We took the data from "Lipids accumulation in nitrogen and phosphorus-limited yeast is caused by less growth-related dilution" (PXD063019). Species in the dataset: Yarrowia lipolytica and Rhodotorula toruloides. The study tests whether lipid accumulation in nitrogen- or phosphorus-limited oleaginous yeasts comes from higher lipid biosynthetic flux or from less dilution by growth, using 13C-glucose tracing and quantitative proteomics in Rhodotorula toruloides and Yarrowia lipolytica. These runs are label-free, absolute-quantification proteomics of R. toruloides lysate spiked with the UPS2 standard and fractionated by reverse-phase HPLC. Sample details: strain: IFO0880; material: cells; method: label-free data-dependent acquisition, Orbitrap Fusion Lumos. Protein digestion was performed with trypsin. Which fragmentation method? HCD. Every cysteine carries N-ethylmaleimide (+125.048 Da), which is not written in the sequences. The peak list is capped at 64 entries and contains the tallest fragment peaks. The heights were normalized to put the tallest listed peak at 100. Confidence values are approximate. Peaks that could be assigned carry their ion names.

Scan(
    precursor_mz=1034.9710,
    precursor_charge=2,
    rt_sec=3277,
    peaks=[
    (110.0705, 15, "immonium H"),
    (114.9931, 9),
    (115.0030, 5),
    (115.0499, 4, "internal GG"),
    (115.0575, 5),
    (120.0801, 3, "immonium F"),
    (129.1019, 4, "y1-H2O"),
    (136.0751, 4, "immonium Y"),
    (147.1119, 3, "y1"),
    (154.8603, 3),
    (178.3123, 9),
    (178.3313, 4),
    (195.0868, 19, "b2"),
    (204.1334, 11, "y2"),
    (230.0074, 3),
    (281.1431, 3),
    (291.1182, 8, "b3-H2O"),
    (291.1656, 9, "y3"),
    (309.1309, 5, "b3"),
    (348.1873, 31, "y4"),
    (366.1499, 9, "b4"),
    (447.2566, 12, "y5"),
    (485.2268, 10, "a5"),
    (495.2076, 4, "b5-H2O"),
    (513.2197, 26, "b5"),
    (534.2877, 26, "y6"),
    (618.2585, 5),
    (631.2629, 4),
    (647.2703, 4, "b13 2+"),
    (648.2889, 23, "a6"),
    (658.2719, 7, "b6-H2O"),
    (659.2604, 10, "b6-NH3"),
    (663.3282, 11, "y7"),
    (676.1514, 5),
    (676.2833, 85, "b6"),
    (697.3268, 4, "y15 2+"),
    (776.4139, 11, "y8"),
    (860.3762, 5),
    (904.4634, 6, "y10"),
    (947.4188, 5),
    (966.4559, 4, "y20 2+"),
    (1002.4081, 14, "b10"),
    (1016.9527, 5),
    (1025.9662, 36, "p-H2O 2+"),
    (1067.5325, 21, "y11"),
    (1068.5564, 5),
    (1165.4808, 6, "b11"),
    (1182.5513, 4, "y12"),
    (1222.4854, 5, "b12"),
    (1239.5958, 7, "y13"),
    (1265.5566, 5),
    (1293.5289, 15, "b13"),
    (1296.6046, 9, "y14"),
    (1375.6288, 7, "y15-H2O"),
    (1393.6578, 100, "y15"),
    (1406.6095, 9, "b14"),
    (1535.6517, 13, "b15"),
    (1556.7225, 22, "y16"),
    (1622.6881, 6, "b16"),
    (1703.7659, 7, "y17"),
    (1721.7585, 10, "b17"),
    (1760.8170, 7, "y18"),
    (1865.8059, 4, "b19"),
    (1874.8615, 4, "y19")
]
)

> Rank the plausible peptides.
HGNGFYPGGDYGALESVGSGK (99%)

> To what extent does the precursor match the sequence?
The m/z should be 1034.9716 in theory, so the error is -0.6 ppm.

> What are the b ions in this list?
b2, b3, b4, b5, b6, b10, b11, b12, b13, b14, b15, b16, b17 and b19.

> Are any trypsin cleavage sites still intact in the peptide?
None present.